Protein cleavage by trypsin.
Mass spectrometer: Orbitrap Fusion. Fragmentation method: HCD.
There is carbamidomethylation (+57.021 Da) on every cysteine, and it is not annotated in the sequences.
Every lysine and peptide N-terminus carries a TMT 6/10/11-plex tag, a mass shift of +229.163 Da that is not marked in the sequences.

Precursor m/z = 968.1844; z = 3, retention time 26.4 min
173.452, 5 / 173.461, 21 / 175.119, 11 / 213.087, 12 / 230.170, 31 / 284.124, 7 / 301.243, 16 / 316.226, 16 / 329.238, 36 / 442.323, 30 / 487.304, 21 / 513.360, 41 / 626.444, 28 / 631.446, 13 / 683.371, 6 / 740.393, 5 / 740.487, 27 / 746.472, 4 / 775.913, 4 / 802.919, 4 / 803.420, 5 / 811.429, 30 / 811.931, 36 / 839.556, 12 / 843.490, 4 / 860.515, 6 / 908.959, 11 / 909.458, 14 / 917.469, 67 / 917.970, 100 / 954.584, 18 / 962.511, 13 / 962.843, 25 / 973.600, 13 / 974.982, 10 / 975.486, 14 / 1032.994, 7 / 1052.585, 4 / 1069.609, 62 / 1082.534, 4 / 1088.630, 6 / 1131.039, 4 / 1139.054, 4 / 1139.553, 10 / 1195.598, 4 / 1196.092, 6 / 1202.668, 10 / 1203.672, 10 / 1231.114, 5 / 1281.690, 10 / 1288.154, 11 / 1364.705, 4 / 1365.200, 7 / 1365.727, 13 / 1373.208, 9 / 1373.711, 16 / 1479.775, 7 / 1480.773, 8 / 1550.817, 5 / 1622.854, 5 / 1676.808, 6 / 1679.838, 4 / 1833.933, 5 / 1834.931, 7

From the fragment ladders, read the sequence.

With m/z 968.1844 and charge 3+, the precursor has a neutral mass of 2901.531 Da.

y ladder, read from the C-terminal end, beginning with water plus a proton (19.018):
y1 175.119: +156.101 = R
y3 631.446: +456.327 = tentatively K(+229.16) + V, order unknown
y4 746.472: +115.026 = D
y5 860.515: +114.043 = N
y6 973.600: +113.085 = L/I
y7 1088.630: +115.030 = D
y8 1202.668: +114.038 = N
y9 1365.727: +163.059 = Y
y10 1479.775: +114.048 = N
y11 1550.817: +71.042 = A
y(n) 1833.933: +283.116 = tentatively P + W, order unknown
Difference between MH+ and the last y ion: 1068.61 = an unread stretch

b ladder from the N-terminus, baseline proton = 1.007:
b1 329.238: +328.231 = V with the terminal +229.16
b2 442.323: +113.085 = L/I
b3 513.360: +71.037 = A
b4 626.444: +113.084 = L/I
b5 740.487: +114.043 = N
b6 839.556: +99.069 = V
b7 954.584: +115.028 = D
b8 1069.609: +115.025 = D
b10 1281.690: +212.081 = tentatively D + P, order unknown

Joining the ladders at b 1281.690 and y 1550.817: 71.04 = A

That gives VLALNVDD[gap 212.081]AANYNDLND[gap 456.327]R; these steps do not settle the rest. Read L as L or I.

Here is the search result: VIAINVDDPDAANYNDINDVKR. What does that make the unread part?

PD weighs 212.080, for the gap of 212.081.
VK[+229.1629] weighs 456.326, for the gap of 456.327.
The whole peptide comes to 2901.524 Da, against 2901.531 measured.

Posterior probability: 99%
Fragment assignments: 917.970 y14++ isotope | 917.469 y14++ | 1069.609 b8 | 513.360 b3 | 811.931 y12++ isotope | 329.238 b1 | 230.170 intact tag | 811.429 y12++ | 442.323 b2 | 626.444 b4 | 740.487 b5 | 962.843 p-NH3+++ isotope | 487.304 y6++ | 954.584 b7 | 316.226 y3++ | 301.243 a1 | 975.486 y15++ isotope | 909.458 y14-NH3++ isotope | 1365.727 y9 | 962.511 p-NH3+++ | 631.446 y3 | 973.600 y6 | 213.087 int. DP | 839.556 b6 | 175.119 y1 | 908.959 y14-NH3++ | 974.982 y15++ | 1139.553 y18++ isotope | 1281.690 b10 | 1203.672 y8 isotope | 1202.668 y8 | 1480.773 y10 isotope | 1834.931 y14 isotope | 1365.200 b21++ isotope | 1479.775 y10 | 284.124 int. PDA | 683.371 y9++ | 1196.092 y19++ isotope | 1088.630 y7 | 860.515 y5 | 740.393 y10++ | 1833.933 y14 | 1231.114 y20++ | 803.420 y12-NH3++ isotope | 1550.817 y11 | 1139.054 y18++ | 775.913 y11++ | 1364.705 b21++ | 1052.585 b8-NH3 | 802.919 y12-NH3++ | 843.490 y5-NH3 | 1195.598 y19++ | 746.472 y4